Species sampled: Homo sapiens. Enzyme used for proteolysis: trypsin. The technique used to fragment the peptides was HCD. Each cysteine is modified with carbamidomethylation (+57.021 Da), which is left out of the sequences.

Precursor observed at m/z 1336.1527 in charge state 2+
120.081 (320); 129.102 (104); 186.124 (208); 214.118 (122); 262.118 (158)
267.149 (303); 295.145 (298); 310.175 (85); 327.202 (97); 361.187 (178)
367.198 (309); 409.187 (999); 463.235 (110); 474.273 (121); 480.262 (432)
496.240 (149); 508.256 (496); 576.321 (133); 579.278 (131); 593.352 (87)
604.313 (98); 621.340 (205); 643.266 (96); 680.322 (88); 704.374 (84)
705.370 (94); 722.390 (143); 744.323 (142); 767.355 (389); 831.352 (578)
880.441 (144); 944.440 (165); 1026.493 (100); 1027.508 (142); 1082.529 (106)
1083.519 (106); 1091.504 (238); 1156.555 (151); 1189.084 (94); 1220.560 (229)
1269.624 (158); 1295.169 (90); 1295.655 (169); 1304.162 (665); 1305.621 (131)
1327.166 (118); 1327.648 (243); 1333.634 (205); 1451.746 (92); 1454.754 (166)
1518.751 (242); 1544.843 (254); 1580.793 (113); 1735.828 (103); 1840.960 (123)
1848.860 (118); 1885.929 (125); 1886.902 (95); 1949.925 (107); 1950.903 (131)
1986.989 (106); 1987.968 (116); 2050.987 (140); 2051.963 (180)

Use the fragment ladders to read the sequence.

Precursor m/z 1336.1527, charge 2+, neutral mass 2670.291 Da.

y ions, from the C-terminus, starting at water plus a proton (19.018):
y2 310.175: +291.157 = possibly K + Y (order not shown)
y3 367.198: +57.023 = G
y4 496.240: +129.042 = E
y6 744.323: +248.083 = possibly M(+15.99) + T (order not shown)
y7 831.352: +87.029 = S
y8 944.440: +113.088 = L/I
y9 1091.504: +147.064 = F
y10 1220.560: +129.056 = E
y11 1333.634: +113.074 = L/I
y13 1518.751: +185.117 = possibly G + K (order not shown)
y 1848.860: +330.109 = a gap of unknown composition
y 1949.925: +101.065 = T
y 2050.987: +101.062 = T
From the last y ion to the whole peptide (MH+): 620.31 = a gap of unknown composition

Reading from the N-terminal end, the b series starts at a proton (1.007):
b2 295.145: +294.138 = a mass that would fit F + F
b3 409.187: +114.042 = N
b4 508.256: +99.069 = V
b5 621.340: +113.084 = L/I
b6 722.390: +101.050 = T
b 1451.746: +729.356 = a gap of unknown composition
b 1580.793: +129.047 = E
b 1840.960: +260.167 = possibly F + L/I (order not shown)

Reading, N- to C-terminus: [294.138 Da]NVLTT[330.109 Da][185.117 Da]LEFLS[248.083 Da]EG[291.157 Da] (unresolved stretches are given as masses). L is written for L/I.

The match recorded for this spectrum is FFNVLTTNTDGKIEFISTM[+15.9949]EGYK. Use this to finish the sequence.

294.138: FF, 294.137 by calculation
330.109: NTD, 330.118 by calculation
185.117: GK, 185.116 by calculation
248.083: TM[+15.9949], 248.083 by calculation
291.157: YK, 291.158 by calculation
Whole peptide: calculated 2670.289 Da, measured 2670.291.

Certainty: almost certain, 99%
Marked peaks:
| m/z | ion |
|---|---|
| 120.081 | immonium F |
| 129.102 | y1-H2O |
| 186.124 | internal GK |
| 214.118 | internal NV |
| 262.118 | internal FN |
| 267.149 | a2 |
| 295.145 | b2 |
| 310.175 | y2 |
| 327.202 | internal NVL |
| 361.187 | internal FNV |
| 367.198 | y3 |
| 409.187 | b3 |
| 474.273 | internal FNVL |
| 480.262 | a4 |
| 496.240 | y4 |
| 508.256 | b4 |
| 579.278 | y5-CH4SO |
| 604.313 | b5-NH3 |
| 621.340 | b5 |
| 680.322 | y6-CH4SO |
| 704.374 | b6-H2O |
| 705.370 | b6-NH3 |
| 722.390 | b6 |
| 744.323 | y6 |
| 767.355 | y7-CH4SO |
| 831.352 | y7 |
| 880.441 | y8-CH4SO |
| 944.440 | y8 |
| 1027.508 | y9-CH4SO |
| 1082.529 | y19^2+ |
| 1091.504 | y9 |
| 1156.555 | y10-CH4SO |
| 1189.084 | y21^2+ |
| 1220.560 | y10 |
| 1327.648 | precursor-NH3^2+ |
| 1333.634 | y11 |
| 1451.746 | b13 |
| 1454.754 | y13-CH4SO |
| 1518.751 | y13 |
| 1580.793 | b14 |
| 1840.960 | b16 |
| 1848.860 | y16 |
| 1885.929 | y17-CH4SO |
| 1949.925 | y17 |
| 2050.987 | y18 |